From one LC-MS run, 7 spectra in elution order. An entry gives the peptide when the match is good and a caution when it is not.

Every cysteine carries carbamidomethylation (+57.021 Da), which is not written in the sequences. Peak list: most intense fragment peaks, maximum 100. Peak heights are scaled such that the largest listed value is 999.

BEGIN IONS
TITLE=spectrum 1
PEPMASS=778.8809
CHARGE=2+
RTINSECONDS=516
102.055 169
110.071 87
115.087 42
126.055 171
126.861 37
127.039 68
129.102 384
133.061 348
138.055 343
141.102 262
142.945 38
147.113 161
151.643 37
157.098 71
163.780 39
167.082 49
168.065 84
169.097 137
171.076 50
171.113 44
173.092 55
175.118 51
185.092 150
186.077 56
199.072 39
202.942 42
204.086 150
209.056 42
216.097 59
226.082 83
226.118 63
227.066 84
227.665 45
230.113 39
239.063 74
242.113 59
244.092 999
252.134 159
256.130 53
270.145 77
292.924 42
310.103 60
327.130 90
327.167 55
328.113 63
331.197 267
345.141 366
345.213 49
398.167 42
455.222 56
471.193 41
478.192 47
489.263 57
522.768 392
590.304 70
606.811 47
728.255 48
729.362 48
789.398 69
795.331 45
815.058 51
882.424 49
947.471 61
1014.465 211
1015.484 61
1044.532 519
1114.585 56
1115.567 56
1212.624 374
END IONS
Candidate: NQ[+0.9840]TPAPSAAQTSAPSK
Confidence: 55%
Alternative assignments: N[+0.9840]QTPAPSAAQTSAPSK [40%]
The fragments leave the site open.
Annotation, taking the likeliest candidate: 129.102: y1-H2O | 141.102: internal PA-CO | 147.113: y1 | 157.098: internal PS-CO | 167.082: internal PS-H2O | 169.097: internal PA | 185.092: internal PS | 216.097: a2 | 226.082: b2-H2O | 227.066: b2-NH3 | 230.113: internal QT | 244.092: b2 | 252.134: internal TPA-H2O | 256.130: internal APS | 270.145: internal TPA | 327.130: b3-H2O | 327.167: internal APSA | 328.113: b3-NH3 | 331.197: y3 | 345.141: b3 | 455.222: internal PSAAQ | 489.263: y5 | 522.768: y11++ | 590.304: y6 | 606.811: y13++ | 789.398: y8 | 947.471: y10 | 1044.532: y11 | 1115.567: y12 | 1212.624: y13

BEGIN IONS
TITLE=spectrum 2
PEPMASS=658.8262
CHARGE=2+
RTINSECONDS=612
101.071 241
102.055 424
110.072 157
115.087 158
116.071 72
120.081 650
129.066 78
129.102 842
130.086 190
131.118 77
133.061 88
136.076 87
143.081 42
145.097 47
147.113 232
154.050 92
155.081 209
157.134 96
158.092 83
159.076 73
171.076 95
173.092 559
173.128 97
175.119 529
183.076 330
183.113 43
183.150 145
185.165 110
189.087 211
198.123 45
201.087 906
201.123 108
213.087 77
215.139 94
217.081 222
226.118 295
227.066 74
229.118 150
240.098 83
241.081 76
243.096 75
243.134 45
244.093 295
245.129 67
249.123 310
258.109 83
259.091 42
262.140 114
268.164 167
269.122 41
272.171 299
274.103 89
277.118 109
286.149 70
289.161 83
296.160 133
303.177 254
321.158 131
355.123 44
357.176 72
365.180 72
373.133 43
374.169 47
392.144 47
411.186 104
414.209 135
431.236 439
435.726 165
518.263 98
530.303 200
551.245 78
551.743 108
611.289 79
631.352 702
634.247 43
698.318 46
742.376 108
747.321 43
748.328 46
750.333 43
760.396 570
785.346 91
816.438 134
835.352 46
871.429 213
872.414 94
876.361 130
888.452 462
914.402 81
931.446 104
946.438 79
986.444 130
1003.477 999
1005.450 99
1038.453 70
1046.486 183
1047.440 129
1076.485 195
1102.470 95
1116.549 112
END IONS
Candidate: EAIN[+0.9840]QETVQQR
Confidence: 99%
Chemical formula: C53H89N17O22
Bond coverage: 9 of 10
Annotation: 101.071: Q immonium | 102.055: a1 | 158.092: y1-NH3 | 173.092: a2 | 173.128: internal TV-CO | 175.119: y1 | 183.076: b2-H2O | 183.113: internal TV-H2O | 201.087: b2 | 201.123: internal TV | 229.118: internal IN[+0.9840] | 240.098: internal QE-H2O | 244.093: internal N[+0.9840]Q | 258.109: internal QE | 286.149: y2-NH3 | 296.160: b3-H2O | 303.177: y2 | 355.123: internal N[+0.9840]QE-H2O | 357.176: internal IN[+0.9840]Q | 373.133: internal N[+0.9840]QE | 411.186: b4-H2O | 414.209: y3-NH3 | 431.236: y3 | 435.726: y7-H2O++ | 530.303: y4 | 631.352: y5 | 760.396: y6 | 871.429: y7-NH3 | 888.452: y7 | 986.444: y8-NH3 | 1003.477: y8

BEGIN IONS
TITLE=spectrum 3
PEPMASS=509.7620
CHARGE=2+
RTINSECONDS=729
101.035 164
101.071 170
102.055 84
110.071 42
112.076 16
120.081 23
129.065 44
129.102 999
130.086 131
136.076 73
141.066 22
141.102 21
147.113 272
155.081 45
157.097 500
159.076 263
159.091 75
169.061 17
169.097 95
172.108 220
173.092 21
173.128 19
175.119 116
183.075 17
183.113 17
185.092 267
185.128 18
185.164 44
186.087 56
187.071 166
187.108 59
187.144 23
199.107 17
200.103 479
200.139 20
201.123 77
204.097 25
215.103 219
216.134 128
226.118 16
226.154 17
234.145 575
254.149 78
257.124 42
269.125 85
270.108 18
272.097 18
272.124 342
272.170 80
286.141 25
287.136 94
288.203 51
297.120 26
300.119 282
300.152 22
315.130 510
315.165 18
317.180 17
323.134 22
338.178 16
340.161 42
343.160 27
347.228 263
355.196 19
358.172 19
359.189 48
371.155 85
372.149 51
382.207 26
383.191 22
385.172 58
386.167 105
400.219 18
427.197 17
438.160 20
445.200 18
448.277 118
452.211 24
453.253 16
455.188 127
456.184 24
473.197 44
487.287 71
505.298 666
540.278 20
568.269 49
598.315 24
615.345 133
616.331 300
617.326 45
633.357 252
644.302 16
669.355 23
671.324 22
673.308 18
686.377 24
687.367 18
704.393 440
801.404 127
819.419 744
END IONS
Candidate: [+43.0058]-GVDAQGTLSK
Confidence: 99%
Chemical formula: C41H71N13O17
Bond coverage: 9 of 9
Annotation: 101.035: b1 | 101.071: Q immonium | 129.102: y1-H2O | 130.086: y1-NH3 | 141.066: internal GT-H2O | 147.113: y1 | 159.076: internal GT | 172.108: a2 | 173.128: internal LS-CO | 183.113: internal LS-H2O | 186.087: internal QG | 187.071: internal DA | 187.108: internal VD-CO | 200.103: b2 | 201.123: internal LS | 215.103: internal VD | 216.134: y2-H2O | 234.145: y2 | 257.124: internal AQG | 286.141: internal VDA | 287.136: a3 | 297.120: b3-H2O | 315.130: b3 | 317.180: y6++ | 347.228: y3 | 358.172: a4 | 372.149: internal DAQG | 386.167: b4 | 400.219: internal QGTL | 448.277: y4 | 487.287: y5-H2O | 505.298: y5 | 615.345: y6-H2O | 616.331: y6-NH3 | 633.357: y6 | 686.377: y7-H2O | 687.367: y7-NH3 | 704.393: y7 | 801.404: y8-H2O | 819.419: y8

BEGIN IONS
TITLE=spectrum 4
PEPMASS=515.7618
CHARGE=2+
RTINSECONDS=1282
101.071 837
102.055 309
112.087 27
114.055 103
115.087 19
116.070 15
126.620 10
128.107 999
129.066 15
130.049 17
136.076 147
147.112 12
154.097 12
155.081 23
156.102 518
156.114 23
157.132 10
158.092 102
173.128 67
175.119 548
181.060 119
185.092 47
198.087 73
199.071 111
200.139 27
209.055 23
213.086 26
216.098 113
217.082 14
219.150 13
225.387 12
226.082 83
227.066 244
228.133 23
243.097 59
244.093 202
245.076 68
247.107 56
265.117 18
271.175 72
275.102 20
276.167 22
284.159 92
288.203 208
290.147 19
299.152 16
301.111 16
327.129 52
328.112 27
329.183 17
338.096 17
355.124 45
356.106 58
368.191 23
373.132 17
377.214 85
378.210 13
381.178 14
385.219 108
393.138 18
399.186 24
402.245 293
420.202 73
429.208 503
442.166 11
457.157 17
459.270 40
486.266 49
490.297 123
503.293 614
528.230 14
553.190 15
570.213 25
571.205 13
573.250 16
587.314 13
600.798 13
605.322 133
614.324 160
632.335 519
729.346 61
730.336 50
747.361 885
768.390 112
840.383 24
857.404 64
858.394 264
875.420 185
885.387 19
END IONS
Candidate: [+42.0106]-LQDETNLR
Confidence: 99%
Chemical formula: C42H71N13O17
Bond coverage: 7 of 7
Annotation: 101.071: Q immonium | 102.055: E immonium | 112.087: R-NH3 immonium | 128.107: a1 | 156.102: b1 | 158.092: y1-NH3 | 175.119: y1 | 198.087: internal TN-H2O | 200.139: internal NL-CO | 216.098: internal TN | 217.082: internal DE-CO | 227.066: internal DE-H2O | 228.133: internal NL | 244.093: internal QD | 245.076: internal DE | 271.175: y2-NH3 | 284.159: b2 | 288.203: y2 | 329.183: internal TNL | 355.124: internal QDE-H2O | 373.132: internal QDE | 381.178: b3-H2O | 385.219: y3-NH3 | 399.186: b3 | 402.245: y3 | 429.208: y7-H2O++ | 486.266: y4-NH3 | 503.293: y4 | 528.230: b4 | 614.324: y5-H2O | 632.335: y5 | 729.346: y6-H2O | 730.336: y6-NH3 | 747.361: y6 | 857.404: y7-H2O | 858.394: y7-NH3 | 875.420: y7

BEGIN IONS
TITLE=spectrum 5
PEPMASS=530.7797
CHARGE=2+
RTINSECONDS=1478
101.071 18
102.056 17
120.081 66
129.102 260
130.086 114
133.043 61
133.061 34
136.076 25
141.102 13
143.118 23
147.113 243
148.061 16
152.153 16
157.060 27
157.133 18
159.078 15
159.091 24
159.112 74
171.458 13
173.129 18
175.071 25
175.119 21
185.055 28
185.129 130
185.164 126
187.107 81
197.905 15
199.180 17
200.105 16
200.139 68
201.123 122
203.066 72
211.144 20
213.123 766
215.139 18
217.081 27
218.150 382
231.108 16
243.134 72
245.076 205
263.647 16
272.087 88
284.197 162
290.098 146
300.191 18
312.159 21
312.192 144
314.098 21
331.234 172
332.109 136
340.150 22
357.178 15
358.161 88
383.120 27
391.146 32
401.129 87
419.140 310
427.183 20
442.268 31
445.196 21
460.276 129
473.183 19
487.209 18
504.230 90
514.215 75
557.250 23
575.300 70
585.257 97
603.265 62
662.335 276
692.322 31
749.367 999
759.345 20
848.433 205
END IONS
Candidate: [+42.0106]-GLVSSDELAK
Confidence: 99%
Chemical formula: C45H77N11O18
Bond coverage: 8 of 9
Annotation: 102.056: E immonium | 129.102: y1-H2O | 130.086: y1-NH3 | 147.113: y1 | 157.060: internal SS-H2O | 159.112: internal VS-CO | 175.071: internal SS | 185.055: internal SD-H2O | 185.129: a2 | 187.107: internal VS | 200.139: y2-H2O | 201.123: y2-NH3 | 203.066: internal SD | 213.123: b2 | 215.139: internal EL-CO | 217.081: internal DE-CO | 218.150: y2 | 243.134: internal EL | 245.076: internal DE | 272.087: internal SSD-H2O | 284.197: a3 | 290.098: internal SSD | 300.191: internal LVS | 312.192: b3 | 314.098: internal SDE-H2O | 331.234: y3 | 332.109: internal SDE | 340.150: internal DEL-H2O | 358.161: internal DEL | 419.140: internal SSDE | 442.268: y4-H2O | 460.276: y4 | 575.300: y5 | 662.335: y6 | 749.367: y7 | 848.433: y8

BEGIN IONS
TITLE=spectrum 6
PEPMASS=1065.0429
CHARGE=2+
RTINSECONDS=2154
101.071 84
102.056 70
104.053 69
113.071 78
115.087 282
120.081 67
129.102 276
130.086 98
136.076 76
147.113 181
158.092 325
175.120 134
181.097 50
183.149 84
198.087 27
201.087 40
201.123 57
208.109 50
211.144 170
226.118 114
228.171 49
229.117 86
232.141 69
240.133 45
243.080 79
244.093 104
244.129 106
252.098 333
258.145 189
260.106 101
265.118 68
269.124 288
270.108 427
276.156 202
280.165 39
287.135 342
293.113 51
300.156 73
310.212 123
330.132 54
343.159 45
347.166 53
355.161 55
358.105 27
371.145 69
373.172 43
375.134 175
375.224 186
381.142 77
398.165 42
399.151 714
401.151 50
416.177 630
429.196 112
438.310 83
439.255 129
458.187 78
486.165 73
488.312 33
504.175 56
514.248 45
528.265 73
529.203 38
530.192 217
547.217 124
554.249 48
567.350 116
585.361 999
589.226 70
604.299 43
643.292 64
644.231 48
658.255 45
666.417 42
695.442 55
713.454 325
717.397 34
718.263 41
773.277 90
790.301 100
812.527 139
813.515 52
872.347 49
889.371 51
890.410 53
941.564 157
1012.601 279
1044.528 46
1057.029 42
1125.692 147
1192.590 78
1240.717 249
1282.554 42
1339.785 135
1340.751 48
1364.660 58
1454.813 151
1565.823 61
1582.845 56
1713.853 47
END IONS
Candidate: [+43.0058]-SREMQDVDLAEVKPLVEK
Confidence: 90%
Chemical formula: C90H153N25O32S
Bond coverage: 13 of 17
Annotation: 101.071: Q immonium | 102.056: E immonium | 104.053: M immonium | 129.102: y1-H2O | 130.086: y1-NH3 | 147.113: y1 | 258.145: y2-H2O | 276.156: y2 | 300.156: internal DLA | 310.212: internal PLV | 330.132: internal DVD | 343.159: internal QDV | 375.134: internal MQD | 375.224: y3 | 429.196: internal DLAE | 438.310: internal VKPL | 439.255: internal PLVE | 458.187: internal QDVD | 488.312: y4 | 504.175: internal EMQD | 567.350: y5-H2O | 585.361: y5 | 658.255: b5-NH3 | 695.442: y6-H2O | 713.454: y6 | 773.277: b6-NH3 | 812.527: y7 | 872.347: b7-NH3 | 889.371: b7 | 941.564: y8 | 1012.601: y9 | 1125.692: y10 | 1240.717: y11 | 1339.785: y12 | 1454.813: y13 | 1565.823: y14-NH3

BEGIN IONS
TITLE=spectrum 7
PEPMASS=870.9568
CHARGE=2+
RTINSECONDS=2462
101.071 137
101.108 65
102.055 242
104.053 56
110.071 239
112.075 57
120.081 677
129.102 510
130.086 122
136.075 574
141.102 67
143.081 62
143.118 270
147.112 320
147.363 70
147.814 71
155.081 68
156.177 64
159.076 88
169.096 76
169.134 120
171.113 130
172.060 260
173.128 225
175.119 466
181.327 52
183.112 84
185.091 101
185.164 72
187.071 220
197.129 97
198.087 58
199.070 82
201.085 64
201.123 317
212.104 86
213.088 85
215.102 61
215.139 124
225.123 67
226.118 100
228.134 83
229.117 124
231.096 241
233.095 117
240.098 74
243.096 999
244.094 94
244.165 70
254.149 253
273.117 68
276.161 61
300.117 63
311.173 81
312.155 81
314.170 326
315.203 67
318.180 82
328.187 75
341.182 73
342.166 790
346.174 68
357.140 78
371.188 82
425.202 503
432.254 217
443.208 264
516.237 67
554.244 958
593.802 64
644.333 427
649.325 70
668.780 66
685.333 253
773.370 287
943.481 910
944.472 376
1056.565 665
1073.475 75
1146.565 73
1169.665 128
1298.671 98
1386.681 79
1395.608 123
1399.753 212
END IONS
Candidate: [+42.0106]-EAVTEILGIEPDREK
Confidence: 99%
Chemical formula: C75H125N19O28
Bond coverage: 12 of 14
Annotation: 101.108: K immonium | 102.055: E immonium | 129.102: y1-H2O | 130.086: y1-NH3 | 143.118: internal AV-CO | 147.112: y1 | 171.113: internal AV | 172.060: b1 | 173.128: internal VT-CO | 183.112: internal VT-H2O | 185.091: internal PD-CO | 201.123: internal VT | 213.088: internal PD | 215.102: a2 | 231.096: internal TE | 243.096: b2 | 276.161: y2 | 314.170: a3 | 342.166: b3 | 425.202: b4-H2O | 432.254: y3 | 443.208: b4 | 554.244: b5-H2O | 644.333: y5 | 685.333: b6 | 773.370: y6 | 943.481: y8 | 1056.565: y9 | 1169.665: y10 | 1298.671: y11 | 1399.753: y12

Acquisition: The biological source of the sample is Homo sapiens. Post-mortem brain tissue from a person with dementia was separated by ultracentrifugation into soluble and aggregated (amyloidal plaque) protein fractions to profile their proteomes and protein deamidation. Tryptic peptides of each preparation were fractionated by ERLIC and each fraction analysed by LC-MS/MS. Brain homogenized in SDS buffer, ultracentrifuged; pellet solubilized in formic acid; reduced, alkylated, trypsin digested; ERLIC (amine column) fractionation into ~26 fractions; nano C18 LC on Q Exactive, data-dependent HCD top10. Digestion enzyme: trypsin. The fragments were produced by HCD.